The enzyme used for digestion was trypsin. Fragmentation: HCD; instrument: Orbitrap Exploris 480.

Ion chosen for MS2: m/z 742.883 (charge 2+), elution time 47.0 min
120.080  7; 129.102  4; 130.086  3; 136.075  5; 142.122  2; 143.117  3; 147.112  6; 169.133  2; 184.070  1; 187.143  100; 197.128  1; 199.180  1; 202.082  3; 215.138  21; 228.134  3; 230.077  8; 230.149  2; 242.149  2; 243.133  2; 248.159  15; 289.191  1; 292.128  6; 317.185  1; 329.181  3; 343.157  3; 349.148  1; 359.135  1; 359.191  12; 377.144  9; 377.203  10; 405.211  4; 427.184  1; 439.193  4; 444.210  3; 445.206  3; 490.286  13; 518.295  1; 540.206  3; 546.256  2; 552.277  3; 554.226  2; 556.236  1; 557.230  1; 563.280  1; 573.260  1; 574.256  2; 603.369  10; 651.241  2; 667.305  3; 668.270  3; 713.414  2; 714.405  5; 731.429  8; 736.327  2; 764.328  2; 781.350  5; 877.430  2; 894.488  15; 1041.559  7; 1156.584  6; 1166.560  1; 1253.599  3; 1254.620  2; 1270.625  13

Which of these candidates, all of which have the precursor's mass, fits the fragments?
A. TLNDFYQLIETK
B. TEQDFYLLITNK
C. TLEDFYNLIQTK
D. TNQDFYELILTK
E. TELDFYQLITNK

Candidate A: TLNDFYQLIETK.

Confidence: 0.99
Fragment ions:
120.08 → imm(F)
129.10 → y1-H2O
130.09 → y1-NH3
136.08 → imm(Y)
147.11 → y1
187.14 → a2
197.13 → b2-H2O
202.08 → int ND-CO
215.14 → b2
228.13 → int LN
230.08 → int ND
230.15 → y2-H2O
242.15 → int QL
243.13 → int IE
248.16 → y2
292.13 → int YQ
329.18 → b3
343.16 → int LND
359.19 → y3-H2O
377.14 → int NDF
377.20 → y3
405.21 → int YQL
427.18 → b4-NH3
439.19 → int FYQ
444.21 → b4
490.29 → y4
518.30 → int YQLI
540.21 → int NDFY
552.28 → int FYQL
554.23 → int DFYQ
573.26 → b5-H2O
603.37 → y5
713.41 → y6-H2O
714.41 → y6-NH3
731.43 → y6
736.33 → b6-H2O
894.49 → y7
1041.56 → y8
1156.58 → y9
1253.60 → y10-NH3
1270.63 → y10